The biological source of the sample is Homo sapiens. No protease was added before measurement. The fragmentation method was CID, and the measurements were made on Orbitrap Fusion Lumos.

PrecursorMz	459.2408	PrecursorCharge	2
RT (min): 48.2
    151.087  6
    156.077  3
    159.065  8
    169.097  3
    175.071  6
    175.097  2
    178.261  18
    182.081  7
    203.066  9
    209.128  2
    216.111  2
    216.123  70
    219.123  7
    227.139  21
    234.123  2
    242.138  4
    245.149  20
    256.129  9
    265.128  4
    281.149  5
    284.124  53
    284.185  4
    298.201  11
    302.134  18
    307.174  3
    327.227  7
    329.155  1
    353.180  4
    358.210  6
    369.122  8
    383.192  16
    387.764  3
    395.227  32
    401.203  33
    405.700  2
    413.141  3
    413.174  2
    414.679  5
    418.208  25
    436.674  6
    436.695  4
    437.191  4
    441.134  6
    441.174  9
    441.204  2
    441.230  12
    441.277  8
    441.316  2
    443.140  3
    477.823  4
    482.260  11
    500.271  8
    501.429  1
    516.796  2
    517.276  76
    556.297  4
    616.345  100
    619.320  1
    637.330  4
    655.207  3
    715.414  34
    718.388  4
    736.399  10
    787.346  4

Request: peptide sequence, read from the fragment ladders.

The precursor ion (m/z 459.2408, charge 2+) has a neutral mass of 916.467 Da.

y ions, from the C-terminus, starting at water plus a proton (19.018):
y1 182.081: +163.063 = Y
y2 281.149: +99.068 = V
y3 418.208: +137.059 = H
y4 517.276: +99.068 = V
y5 616.345: +99.069 = V
y6 715.414: +99.069 = V
Difference between MH+ and the last y ion: 202.06 = maybe A + M, or C + V, or D + S; order not shown

b ladder, starting at 1.007 for a proton, read from the N-terminus:
b2 203.066: +202.059 = maybe A + M, or C + V, or D + S; order not shown
b3 302.134: +99.068 = V
b4 401.203: +99.069 = V
b5 500.271: +99.068 = V
b6 637.330: +137.059 = H
b7 736.399: +99.069 = V
Subtracting water and the last b ion from MH+: 163.06 = Y

These steps get as far as [gap 202.059]VVVHVY, leaving the gaps open.

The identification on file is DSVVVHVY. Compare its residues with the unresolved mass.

202.059: DS, 202.059 by calculation
Its calculated mass is 916.465 Da, and the precursor gives 916.467.

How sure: 0.99
Fragment ions:
616.345: y5
517.276: y4
284.124: b3-H2O
715.414: y6
401.203: b4
418.208: y3
302.134: b3
383.192: b4-H2O
482.260: b5-H2O
736.399: b7
203.066: b2
500.271: b5
182.081: y1
358.210: y6++
175.071: a2
281.149: y2
718.388: b7-H2O
637.330: b6
619.320: b6-H2O